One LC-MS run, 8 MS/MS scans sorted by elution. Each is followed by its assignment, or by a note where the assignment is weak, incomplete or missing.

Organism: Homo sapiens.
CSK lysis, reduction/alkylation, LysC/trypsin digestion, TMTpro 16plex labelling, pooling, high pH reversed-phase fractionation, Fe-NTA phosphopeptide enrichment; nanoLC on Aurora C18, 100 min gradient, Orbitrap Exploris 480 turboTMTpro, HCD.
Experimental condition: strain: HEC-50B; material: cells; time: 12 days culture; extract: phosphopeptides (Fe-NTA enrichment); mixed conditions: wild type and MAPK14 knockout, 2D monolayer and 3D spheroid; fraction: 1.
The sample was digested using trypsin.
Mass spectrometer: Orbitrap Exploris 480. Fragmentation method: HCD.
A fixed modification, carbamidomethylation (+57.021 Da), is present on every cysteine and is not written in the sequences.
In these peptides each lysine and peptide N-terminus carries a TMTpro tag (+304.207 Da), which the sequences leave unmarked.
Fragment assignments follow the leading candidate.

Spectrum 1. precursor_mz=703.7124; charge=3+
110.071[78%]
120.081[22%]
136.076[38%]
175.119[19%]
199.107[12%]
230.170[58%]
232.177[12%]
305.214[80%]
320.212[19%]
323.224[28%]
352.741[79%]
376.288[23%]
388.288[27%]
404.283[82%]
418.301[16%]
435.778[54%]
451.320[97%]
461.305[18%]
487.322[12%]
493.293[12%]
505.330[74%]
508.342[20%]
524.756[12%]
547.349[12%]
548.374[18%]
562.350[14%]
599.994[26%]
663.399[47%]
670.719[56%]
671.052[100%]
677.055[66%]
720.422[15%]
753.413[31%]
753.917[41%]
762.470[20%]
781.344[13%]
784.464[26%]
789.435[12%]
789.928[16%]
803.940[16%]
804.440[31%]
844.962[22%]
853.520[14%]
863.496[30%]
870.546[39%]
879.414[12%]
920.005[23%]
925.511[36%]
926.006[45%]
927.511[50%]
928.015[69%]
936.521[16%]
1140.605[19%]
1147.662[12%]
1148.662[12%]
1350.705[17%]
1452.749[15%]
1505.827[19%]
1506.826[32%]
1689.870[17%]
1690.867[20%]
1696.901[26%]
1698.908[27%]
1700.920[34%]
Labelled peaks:
y(1): 451.320
y(3)++: 352.741
b(1): 404.283
b(2): 505.330
b(5): 863.496
b(7): 1140.605
y(5)-H3PO4: 870.546
y(5)-H3PO4++: 435.778
y(7)-H3PO4: 1147.662
y(10)-H3PO4: 1505.827
y(10)-H3PO4++: 753.413
y(11)-H3PO4++: 803.940
b(2)-H2O: 487.322
a(1): 376.288
parent-H3PO4+++: 670.719
Imm-F: 120.081
Imm-Y: 136.076
intact tag: 305.214
parent-H3PO4+++ isotope: 671.052
y(10)-H3PO4++ isotope: 753.917
y(11)-H3PO4++ isotope: 804.440
y(7)-H3PO4 isotope: 1148.662
y(10)-H3PO4 isotope: 1506.826
ID: VTPFNYNPS[Phospho]PRK as its M+1 isotope
Confidence: very strong, 99%

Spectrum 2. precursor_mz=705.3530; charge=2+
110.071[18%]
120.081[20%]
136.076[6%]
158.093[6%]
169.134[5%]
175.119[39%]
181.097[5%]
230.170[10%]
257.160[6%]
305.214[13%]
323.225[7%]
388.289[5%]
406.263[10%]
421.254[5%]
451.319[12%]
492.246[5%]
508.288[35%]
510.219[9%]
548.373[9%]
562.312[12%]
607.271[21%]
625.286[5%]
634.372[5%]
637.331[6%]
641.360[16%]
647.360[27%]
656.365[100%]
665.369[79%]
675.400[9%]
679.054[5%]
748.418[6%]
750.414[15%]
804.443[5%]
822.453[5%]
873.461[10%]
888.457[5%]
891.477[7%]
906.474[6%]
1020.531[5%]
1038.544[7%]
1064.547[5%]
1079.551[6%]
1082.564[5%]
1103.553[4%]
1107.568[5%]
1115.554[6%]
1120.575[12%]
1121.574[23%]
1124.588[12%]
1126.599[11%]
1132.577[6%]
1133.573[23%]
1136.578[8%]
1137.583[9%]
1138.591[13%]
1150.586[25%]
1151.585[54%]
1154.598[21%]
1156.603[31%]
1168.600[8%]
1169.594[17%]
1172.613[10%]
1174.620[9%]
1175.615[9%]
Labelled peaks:
y(1): 175.119
y(3): 421.254
y(4): 508.288
y(5): 637.331
y(6): 750.414
b(1): 406.263
y(1)-NH3: 158.093
y(2)-NH3: 257.160
y(8)-H3PO4: 906.474
b(3)-H3PO4: 562.312
b(4)-H3PO4: 675.400
b(5)-H3PO4: 804.443
b(6)-H3PO4: 891.477
b(7)-H3PO4: 1038.544
parent-H3PO4++: 656.365
Imm-F: 120.081
intact tag: 305.214
ID: TSS[Phospho]LESFVR
Confidence: moderate, 65%
Lower-ranked matches: TS[Phospho]SLESFVR, very weak, 35%
The peaks do not settle the modification site.

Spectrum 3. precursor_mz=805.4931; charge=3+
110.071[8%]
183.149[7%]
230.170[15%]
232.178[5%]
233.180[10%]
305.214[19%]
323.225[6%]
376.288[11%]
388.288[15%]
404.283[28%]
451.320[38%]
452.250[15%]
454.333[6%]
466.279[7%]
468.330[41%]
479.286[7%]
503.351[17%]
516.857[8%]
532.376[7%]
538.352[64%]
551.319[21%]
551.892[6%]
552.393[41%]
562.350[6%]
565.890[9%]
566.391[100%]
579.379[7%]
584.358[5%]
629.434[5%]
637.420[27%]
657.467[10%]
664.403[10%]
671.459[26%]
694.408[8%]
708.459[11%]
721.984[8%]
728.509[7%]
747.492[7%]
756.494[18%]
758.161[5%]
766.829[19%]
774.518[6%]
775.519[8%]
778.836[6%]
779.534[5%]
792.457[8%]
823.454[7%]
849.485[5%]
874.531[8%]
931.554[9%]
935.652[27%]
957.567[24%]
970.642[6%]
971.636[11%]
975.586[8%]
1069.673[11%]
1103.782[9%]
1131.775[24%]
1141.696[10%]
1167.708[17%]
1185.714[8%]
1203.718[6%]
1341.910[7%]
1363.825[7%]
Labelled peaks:
y(1): 451.320
y(2): 538.352
y(3): 637.420
y(4): 708.459
b(1): 404.283
b(2): 503.351
b(3): 935.652
b(3)++: 468.330
b(4)++: 516.857
b(5): 1131.775
b(5)++: 566.391
b(7): 1341.910
b(7)++: 671.459
b(8)++: 721.984
y(6)-H3PO4: 874.531
y(7)-H3PO4: 975.586
y(9)-H3PO4: 1185.714
b(9)-H3PO4++: 756.494
a(1): 376.288
a(5): 1103.782
internal VK: 532.376
internal VKP: 629.434
intact tag: 305.214
ID: VVKPVPITS[Phospho]PAVSK
Confidence: very strong, 98%

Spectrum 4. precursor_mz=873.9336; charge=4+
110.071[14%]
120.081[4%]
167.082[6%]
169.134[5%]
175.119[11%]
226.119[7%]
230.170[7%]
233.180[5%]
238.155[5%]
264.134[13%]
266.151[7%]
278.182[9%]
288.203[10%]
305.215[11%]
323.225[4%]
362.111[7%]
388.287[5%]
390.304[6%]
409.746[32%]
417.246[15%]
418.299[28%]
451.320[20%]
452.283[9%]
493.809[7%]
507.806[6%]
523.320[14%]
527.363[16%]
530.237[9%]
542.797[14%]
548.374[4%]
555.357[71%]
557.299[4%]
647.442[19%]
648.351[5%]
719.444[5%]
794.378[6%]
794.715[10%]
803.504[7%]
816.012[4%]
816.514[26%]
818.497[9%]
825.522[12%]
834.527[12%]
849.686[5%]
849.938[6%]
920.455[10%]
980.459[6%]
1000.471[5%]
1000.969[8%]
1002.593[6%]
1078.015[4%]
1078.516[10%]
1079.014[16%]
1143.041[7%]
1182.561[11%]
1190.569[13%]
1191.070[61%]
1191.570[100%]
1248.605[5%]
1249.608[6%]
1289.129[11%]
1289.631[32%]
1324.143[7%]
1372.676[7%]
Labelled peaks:
y(1): 175.119
y(2): 288.203
y(3): 417.246
y(11): 1248.605
y(19)++: 1078.015
y(21)++: 1190.569
b(1): 418.299
b(2): 555.357
b(2)++: 278.182
b(5)-H3PO4++: 409.746
b(7)-H3PO4++: 507.806
a(1): 390.304
a(2): 527.363
internal PPS[Phospho]: 362.111
Imm-H: 110.071
Imm-F: 120.081
intact tag: 305.215
y(19)++ isotope: 1078.516
y(19)++ 2nd isotope: 1079.014
y(21)++ isotope: 1191.070
y(21)++ 2nd isotope: 1191.570
y(11) isotope: 1249.608
ID: LHPPS[Phospho]PVPQGVCPAHREPLAAFCGDELR as its M+1 isotope
Confidence: strong, 90%

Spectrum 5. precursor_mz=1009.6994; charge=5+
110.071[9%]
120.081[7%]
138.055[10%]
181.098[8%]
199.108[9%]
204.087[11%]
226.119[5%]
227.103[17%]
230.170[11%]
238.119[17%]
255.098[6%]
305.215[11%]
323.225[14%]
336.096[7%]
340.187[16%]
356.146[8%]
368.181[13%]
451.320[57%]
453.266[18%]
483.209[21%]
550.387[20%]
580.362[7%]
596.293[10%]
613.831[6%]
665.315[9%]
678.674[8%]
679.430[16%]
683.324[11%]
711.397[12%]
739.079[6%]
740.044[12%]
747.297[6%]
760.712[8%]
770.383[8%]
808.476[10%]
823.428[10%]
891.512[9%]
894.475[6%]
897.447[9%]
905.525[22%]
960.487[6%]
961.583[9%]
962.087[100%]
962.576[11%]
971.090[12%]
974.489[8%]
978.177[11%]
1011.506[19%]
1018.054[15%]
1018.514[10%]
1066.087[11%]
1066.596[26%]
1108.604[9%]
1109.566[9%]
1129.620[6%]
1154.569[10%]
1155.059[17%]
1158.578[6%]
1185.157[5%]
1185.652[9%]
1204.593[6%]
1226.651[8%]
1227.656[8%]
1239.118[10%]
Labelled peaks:
y(1): 451.320
y(2): 550.387
y(3): 679.430
y(4): 808.476
y(5): 905.525
y(5)++: 453.266
y(17)++: 1066.087
internal APG: 226.119
internal LPE: 340.187
internal PEE: 356.146
Imm-H: 110.071
intact tag: 305.215
y(17)++ isotope: 1066.596
ID: M[Oxidation]ELDLS[Phospho]PPHLSSS[Phospho]PEDLCPAPGTPPGTPRPPDTPLPEEVK as its M+2 isotope
Confidence: very weak, 20%
Lower-ranked matches: M[Oxidation]ELDLS[Phospho]PPHLSSSPEDLCPAPGT[Phospho]PPGTPRPPDTPLPEEVK as its M+2 isotope, very weak, 15%; M[Oxidation]ELDLS[Phospho]PPHLS[Phospho]SSPEDLCPAPGTPPGTPRPPDTPLPEEVK as its M+2 isotope, very weak, 5%; M[Oxidation]ELDLS[Phospho]PPHLSS[Phospho]SPEDLCPAPGTPPGTPRPPDTPLPEEVK as its M+2 isotope, very weak, 5%; something unlisted, weak, 55%
The peaks do not settle the modification site.

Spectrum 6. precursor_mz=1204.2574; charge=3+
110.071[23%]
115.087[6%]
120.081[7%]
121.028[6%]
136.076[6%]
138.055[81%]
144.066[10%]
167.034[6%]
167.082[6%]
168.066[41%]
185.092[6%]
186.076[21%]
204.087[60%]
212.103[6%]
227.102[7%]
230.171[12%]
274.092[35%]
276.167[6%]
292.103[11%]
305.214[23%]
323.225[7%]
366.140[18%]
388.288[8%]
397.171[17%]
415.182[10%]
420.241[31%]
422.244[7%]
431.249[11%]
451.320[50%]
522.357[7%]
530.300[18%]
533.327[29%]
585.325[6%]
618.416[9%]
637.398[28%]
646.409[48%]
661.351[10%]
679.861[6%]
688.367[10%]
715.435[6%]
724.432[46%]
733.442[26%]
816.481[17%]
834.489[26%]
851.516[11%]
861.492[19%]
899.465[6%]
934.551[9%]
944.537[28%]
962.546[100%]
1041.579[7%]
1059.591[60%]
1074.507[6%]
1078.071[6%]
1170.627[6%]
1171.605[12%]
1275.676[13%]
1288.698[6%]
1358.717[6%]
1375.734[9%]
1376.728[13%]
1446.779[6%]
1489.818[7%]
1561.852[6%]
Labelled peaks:
y(1): 451.320
y(2): 637.398
y(3): 724.432
y(4): 861.492
y(4)++: 431.249
y(6)++: 530.300
y(8): 1288.698
y(9): 1375.734
y(9)++: 688.367
y(10): 1446.779
b(1): 420.241
b(2): 533.327
b(3): 646.409
b(4): 733.442
b(5): 834.489
b(6): 962.546
b(7): 1059.591
b(9): 1275.676
b(10): 1376.728
b(11): 1489.818
y(4)-H2O++: 422.244
y(7)-NH3: 1170.627
y(7)-H2O++: 585.325
y(9)-NH3++: 679.861
b(4)-H2O: 715.435
b(5)-H2O: 816.481
b(6)-H2O: 944.537
b(10)-H2O: 1358.717
a(3): 618.416
a(6): 934.551
internal PS-H2O: 167.082
internal PS: 185.092
internal PSET: 415.182
Imm-H: 110.071
Imm-F: 120.081
intact tag: 305.214
ID: DLLSTQPSETLAS[Phospho]SDSFASTQPTHSWK as its M+1 isotope
Confidence: very weak, 35%
Lower-ranked matches: DLLSTQPSETLASS[Phospho]DSFASTQPTHSWK as its M+1 isotope, very weak, 35%; DLLSTQPSETLASSDS[Phospho]FASTQPTHSWK as its M+1 isotope, very weak, 25%
The peaks do not settle the modification site.

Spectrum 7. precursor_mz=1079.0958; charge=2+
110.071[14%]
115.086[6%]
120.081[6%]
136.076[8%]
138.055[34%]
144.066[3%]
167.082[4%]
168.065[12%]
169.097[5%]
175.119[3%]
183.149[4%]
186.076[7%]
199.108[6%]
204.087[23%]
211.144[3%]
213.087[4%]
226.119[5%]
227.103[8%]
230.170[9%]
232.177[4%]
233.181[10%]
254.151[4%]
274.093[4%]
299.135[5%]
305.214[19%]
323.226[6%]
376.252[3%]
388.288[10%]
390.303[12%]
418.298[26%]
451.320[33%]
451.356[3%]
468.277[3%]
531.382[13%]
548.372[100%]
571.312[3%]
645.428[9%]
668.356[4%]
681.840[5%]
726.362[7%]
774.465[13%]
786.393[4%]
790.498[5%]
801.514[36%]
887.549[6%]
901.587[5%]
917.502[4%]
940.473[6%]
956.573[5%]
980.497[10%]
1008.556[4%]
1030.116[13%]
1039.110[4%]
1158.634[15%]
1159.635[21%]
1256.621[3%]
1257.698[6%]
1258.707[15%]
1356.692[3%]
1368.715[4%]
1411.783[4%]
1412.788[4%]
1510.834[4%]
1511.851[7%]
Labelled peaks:
y(1): 451.320
y(2): 548.372
y(5): 801.514
b(1): 418.298
b(2): 531.382
b(3): 645.428
b(4): 774.465
b(5): 887.549
b(6)-H3PO4: 956.573
b(8)-H3PO4: 1158.634
b(9)-H3PO4: 1257.698
b(11)-H3PO4: 1411.783
b(12)-H3PO4: 1510.834
a(1): 390.303
internal VPG: 254.151
intact tag: 305.214
b(8)-H3PO4 isotope: 1159.635
b(9)-H3PO4 isotope: 1258.707
b(11)-H3PO4 isotope: 1412.788
ID: ILNELS[Phospho]SDVPGVPK as its M+1 isotope
Confidence: moderate, 70%
Lower-ranked matches: ILNELSS[Phospho]DVPGVPK as its M+1 isotope, very weak, 30%
The peaks do not settle the modification site.

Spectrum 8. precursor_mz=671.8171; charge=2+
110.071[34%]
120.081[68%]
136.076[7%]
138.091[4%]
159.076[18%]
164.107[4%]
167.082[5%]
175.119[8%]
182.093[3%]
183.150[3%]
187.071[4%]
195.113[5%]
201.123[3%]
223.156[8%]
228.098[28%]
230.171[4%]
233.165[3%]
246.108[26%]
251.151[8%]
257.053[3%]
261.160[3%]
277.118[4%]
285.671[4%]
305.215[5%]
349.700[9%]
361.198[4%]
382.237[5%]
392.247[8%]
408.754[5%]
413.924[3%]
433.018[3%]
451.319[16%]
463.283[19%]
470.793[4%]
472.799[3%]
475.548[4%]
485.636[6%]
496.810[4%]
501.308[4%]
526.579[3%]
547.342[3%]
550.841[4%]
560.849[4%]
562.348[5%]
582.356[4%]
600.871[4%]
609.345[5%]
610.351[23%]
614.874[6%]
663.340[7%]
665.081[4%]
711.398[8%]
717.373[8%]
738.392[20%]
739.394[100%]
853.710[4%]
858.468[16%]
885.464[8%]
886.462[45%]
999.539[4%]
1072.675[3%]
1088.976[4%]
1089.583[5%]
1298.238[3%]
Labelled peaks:
y(2): 257.053
b(1): 392.247
b(2): 463.283
b(3): 610.351
b(4): 739.394
b(5): 886.462
b(6): 999.539
y(2)-H3PO4: 159.076
y(3)-H3PO4: 246.108
a(3): 582.356
a(4): 711.398
a(5): 858.468
internal LS: 201.123
internal FL-CO: 233.165
internal FL: 261.160
internal FE: 277.118
Imm-F: 120.081
intact tag: 305.215
ID: SAFEFLSS[Phospho]A
Confidence: strong, 90%
Lower-ranked matches: SAFEFLS[Phospho]SA, very weak, 5%
The peaks do not settle the modification site.